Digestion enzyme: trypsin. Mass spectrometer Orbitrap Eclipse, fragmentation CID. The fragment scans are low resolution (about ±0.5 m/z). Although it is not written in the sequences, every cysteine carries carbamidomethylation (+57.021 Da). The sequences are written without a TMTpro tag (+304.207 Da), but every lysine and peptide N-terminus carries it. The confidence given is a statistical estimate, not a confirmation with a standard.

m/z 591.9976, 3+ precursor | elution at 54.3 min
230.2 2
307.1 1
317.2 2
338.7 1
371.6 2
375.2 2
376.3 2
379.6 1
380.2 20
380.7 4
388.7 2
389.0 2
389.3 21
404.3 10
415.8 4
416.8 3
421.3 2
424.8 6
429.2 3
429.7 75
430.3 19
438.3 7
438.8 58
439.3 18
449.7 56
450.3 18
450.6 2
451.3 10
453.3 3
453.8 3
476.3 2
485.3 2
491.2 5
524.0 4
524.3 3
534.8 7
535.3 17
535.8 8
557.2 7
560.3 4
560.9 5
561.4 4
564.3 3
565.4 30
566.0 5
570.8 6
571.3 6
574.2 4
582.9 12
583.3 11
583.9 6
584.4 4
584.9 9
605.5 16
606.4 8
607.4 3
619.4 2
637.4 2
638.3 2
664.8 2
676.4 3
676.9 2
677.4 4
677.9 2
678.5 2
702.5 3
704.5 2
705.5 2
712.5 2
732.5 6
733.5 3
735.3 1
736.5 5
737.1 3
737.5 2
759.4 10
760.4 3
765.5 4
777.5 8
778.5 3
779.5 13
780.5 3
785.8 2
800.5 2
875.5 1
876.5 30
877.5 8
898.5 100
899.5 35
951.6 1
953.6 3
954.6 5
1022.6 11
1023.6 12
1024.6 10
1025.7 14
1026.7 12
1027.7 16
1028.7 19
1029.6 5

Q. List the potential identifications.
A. {"SGINTVPVGQAEAAR": "98%"}

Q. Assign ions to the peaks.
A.
b5++ 389.3
b6++ 438.8
y9++ 449.7
b9++ 565.4
b4 676.4
y7 702.5
b5-H2O 759.4
b5 777.5
b5 isotope 778.5
b6 876.5
b6 isotope 877.5
y9 898.5
y9 isotope 899.5

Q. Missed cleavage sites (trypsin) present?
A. None were missed.

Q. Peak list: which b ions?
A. b4, b5, b6 and b9.